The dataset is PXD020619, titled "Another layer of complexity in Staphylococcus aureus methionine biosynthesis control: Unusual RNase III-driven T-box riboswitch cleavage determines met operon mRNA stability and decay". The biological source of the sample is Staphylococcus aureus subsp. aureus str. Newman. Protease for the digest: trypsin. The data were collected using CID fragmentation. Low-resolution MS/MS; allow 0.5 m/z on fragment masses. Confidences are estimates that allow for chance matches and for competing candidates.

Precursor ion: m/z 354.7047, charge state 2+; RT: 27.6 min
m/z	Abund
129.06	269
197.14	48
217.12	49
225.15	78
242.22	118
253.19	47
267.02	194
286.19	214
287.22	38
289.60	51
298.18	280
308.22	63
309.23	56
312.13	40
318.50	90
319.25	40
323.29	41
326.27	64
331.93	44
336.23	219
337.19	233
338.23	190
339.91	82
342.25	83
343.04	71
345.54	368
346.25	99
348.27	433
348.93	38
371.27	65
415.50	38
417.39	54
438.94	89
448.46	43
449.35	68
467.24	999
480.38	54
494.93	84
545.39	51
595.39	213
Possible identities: unknown
Neutral mass: 707.395 Da